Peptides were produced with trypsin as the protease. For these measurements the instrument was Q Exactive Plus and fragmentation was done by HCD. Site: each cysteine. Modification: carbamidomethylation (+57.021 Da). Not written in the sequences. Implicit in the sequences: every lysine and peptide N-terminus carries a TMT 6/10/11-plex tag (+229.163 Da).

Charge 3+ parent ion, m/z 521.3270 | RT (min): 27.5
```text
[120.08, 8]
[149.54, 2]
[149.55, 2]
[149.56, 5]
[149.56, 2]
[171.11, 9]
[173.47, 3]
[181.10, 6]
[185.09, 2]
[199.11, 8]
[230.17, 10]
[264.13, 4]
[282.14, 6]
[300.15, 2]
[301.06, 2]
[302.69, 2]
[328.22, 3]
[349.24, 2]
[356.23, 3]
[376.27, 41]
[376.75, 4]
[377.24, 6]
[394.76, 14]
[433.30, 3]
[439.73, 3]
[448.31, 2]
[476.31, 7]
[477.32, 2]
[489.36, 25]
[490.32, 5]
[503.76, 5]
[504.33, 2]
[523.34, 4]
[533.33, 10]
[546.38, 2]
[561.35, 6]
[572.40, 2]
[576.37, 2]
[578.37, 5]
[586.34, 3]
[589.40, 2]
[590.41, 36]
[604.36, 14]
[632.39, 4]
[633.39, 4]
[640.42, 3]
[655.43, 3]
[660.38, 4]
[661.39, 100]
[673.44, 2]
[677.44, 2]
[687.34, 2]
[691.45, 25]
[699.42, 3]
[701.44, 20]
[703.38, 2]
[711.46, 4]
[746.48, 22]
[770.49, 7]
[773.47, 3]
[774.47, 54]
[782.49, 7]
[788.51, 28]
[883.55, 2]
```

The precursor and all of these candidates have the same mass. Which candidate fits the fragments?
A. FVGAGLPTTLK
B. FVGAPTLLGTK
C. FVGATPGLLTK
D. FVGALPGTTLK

Chosen: A (FVGAGLPTTLK). b and y ions that find a matching peak: 12 for A, 6 for B, 7 for C and 8 for D.

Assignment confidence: firm
Ions assigned: 376.27 y1; 489.36 y2; 590.41 y3; 691.45 y4; 788.51 y5; 394.76 y5^2; 377.24 b1; 476.31 b2; 533.33 b3; 604.36 b4; 661.39 b5; 774.47 b6; 572.40 y3-H2O; 673.44 y4-H2O; 770.49 y5-H2O; 349.24 a1; 448.31 a2; 576.37 a4; 633.39 a5; 746.48 a6; 171.11 internal GL; 181.10 internal PT-H2O; 199.11 internal PT; 282.14 internal PTT-H2O; 300.15 internal PTT; 120.08 immonium F; 230.17 cleaved tag